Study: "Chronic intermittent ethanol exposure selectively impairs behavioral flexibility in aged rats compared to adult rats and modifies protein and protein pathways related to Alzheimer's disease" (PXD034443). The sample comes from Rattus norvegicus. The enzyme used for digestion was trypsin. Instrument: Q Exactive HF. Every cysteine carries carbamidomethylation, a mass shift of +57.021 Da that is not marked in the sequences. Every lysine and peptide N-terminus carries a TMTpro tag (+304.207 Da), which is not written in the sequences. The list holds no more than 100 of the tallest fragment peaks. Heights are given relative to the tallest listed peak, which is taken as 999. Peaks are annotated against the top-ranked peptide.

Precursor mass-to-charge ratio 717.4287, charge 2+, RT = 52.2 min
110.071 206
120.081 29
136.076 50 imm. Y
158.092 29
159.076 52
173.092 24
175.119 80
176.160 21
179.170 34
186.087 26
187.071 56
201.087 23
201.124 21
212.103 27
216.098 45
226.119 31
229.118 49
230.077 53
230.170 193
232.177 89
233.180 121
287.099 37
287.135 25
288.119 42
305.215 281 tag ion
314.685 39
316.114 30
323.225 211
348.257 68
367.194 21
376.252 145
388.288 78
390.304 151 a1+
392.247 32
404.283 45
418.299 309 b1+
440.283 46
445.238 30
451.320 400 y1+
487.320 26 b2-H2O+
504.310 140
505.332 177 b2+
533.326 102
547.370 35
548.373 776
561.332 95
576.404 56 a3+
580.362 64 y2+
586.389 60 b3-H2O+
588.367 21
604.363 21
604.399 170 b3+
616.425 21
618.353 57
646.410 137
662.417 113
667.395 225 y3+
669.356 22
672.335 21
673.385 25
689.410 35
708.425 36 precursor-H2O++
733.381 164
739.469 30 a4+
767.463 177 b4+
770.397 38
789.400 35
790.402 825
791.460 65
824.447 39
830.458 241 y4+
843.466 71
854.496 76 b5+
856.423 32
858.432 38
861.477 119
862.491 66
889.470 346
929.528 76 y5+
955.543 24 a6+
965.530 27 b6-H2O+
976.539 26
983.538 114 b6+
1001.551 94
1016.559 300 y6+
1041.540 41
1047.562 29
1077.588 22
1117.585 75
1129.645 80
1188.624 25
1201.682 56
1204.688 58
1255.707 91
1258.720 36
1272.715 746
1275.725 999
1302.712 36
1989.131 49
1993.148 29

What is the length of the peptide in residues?
7 residues in total.

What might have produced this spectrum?
ISVYSEK
Est. probability: 0.99

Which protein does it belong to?
Large ribosomal subunit protein uL4 (Rpl4, P50878), residues 8 to 14 (shared; other genes: 1).